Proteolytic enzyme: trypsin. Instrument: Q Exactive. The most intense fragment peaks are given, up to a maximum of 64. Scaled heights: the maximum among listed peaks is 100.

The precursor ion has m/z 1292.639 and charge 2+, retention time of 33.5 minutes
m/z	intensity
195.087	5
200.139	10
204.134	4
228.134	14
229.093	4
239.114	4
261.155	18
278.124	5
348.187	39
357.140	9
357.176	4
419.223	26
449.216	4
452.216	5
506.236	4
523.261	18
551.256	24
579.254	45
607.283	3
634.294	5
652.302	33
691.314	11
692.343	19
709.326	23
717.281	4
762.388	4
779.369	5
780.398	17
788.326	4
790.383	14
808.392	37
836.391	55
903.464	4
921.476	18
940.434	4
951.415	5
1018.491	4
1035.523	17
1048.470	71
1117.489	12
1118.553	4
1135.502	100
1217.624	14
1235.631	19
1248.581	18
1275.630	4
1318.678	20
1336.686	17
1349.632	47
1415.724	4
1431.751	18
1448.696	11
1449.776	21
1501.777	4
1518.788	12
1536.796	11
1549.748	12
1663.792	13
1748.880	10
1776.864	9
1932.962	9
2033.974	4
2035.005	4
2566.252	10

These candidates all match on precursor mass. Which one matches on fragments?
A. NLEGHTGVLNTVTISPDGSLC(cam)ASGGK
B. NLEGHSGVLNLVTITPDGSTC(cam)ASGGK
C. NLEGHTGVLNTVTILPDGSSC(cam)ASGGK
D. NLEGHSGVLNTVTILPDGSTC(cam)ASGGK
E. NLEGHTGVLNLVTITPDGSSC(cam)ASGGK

Choose A, NLEGHTGVLNTVTISPDGSLC(cam)ASGGK. For the b and y ions, the match counts are 31 for A, 9 for B, 24 for C, 9 for D and 18 for E.

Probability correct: 99%
Assignments:
1135.50  y_12
1048.47  y_11
836.39  y_9
1349.63  y_14
579.25  y_6
348.19  y_4
808.39  b_8
652.30  b_6
419.22  y_5
551.26  b_5
709.33  b_7
1449.78  b_14
1318.68  b_13-H2O
1235.63  b_12
692.34  y_7
921.48  b_9
523.26  a_5
261.16  y_3
1431.75  b_14-H2O
1248.58  y_13
780.40  a_8
1336.69  b_13
1035.52  b_10
1217.62  b_12-H2O
228.13  b_2
790.38  b_8-H2O
1663.79  y_17
1518.79  b_15-H2O
1549.75  y_16
1117.49  y_12-H2O
1448.70  y_15
691.31  b_7-H2O
1536.80  b_15
200.14  a_2
1748.88  b_17
1932.96  y_20
1776.86  y_18
357.14  SPDG internal
634.29  b_6-H2O
779.37  y_8
195.09  GH internal
951.42  y_10
239.11  HT internal
1118.55  b_11-H2O
204.13  y_2
357.18  b_3
1018.49  b_10-NH3